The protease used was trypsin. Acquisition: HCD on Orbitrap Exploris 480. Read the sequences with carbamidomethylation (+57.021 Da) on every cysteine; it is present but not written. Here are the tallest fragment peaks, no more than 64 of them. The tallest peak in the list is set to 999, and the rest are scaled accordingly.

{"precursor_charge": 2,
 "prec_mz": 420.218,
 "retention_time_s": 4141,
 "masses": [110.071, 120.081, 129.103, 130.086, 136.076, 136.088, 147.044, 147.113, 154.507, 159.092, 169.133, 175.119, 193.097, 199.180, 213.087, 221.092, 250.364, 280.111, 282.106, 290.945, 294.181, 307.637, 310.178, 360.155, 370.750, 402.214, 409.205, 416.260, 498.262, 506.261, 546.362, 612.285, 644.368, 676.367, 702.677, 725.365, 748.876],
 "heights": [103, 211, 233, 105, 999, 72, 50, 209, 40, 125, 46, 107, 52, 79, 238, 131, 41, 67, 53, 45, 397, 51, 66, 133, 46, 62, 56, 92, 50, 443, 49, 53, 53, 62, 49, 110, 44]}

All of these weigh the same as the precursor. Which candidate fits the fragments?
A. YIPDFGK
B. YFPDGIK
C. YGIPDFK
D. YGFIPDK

Candidate C, YGIPDFK.

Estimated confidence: confident, 99%
What each peak is:
120.081	immonium F
129.103	y1-H2O
130.086	y1-NH3
136.076	immonium Y
147.113	y1
193.097	a2
213.087	int PD
221.092	b2
294.181	y2
310.178	y5++
360.155	int PDF
409.205	y3
506.261	y4
676.367	y6